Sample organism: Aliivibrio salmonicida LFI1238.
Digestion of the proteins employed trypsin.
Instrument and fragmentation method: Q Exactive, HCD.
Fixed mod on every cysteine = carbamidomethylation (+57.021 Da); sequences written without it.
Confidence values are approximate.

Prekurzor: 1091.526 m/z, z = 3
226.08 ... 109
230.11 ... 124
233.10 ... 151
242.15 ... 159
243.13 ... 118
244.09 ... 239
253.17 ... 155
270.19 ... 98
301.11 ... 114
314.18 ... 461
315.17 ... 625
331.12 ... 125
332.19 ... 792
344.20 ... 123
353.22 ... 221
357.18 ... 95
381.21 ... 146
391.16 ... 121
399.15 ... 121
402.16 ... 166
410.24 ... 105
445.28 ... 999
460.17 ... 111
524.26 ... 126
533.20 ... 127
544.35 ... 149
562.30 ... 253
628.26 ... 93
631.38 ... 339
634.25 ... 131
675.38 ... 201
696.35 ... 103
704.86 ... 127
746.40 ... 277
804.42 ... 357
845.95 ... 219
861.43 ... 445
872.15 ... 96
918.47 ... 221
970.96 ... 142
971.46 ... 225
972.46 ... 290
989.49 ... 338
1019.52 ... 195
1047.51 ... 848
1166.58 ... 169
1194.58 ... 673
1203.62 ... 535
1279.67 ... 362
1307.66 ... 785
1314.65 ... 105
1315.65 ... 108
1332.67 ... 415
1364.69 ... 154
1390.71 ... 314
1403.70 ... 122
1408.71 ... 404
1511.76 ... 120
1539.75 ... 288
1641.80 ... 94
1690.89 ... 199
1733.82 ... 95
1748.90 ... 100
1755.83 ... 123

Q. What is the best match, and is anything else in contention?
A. LRYELENEFLTMTDNAELTQDDSVIQGK
Assignment confidence: 99%
Also possible: none found

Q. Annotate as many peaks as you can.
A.
mz,ion
226.08,int. EN-H2O
230.11,int. TQ
233.10,int. TM
242.15,int. IQ
243.13,int. EL
244.09,int. EN
253.17,b2-NH3
270.19,b2
301.11,int. DNA
314.18,y3-H2O
315.17,y3-NH3
331.12,int. TDN
332.19,y3
357.18,int. LEN
391.16,int. NEF
402.16,int. TDNA
445.28,y4
460.17,int. TQDD
524.26,b8²⁺
544.35,y5
562.30,b4
631.38,y6
675.38,b5
704.86,b11²⁺
746.40,y7
804.42,b6
861.43,y8
918.47,b7
970.96,b16²⁺
971.46,b16²⁺ 13C
972.46,y9-NH3
989.49,y9
1019.52,a8
1047.51,b8
1166.58,a9
1194.58,b9
1203.62,y11
1279.67,a10
1307.66,b10
1314.65,y12-H2O
1315.65,y12-H2O 13C
1332.67,y12
1390.71,b11-H2O
1403.70,y13
1408.71,b11
1511.76,a12
1539.75,b12
1733.82,y16
1755.83,b14

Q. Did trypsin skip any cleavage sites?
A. Yes, 1; the enzyme did not cut after R2.

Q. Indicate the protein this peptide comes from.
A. Lipopolysaccharide export system protein LptA (lptA, B6EMA4), residues 105 to 132.

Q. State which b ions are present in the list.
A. b2, b4, b5, b6, b7, b8, b9, b10, b11, b12, b14 and b16.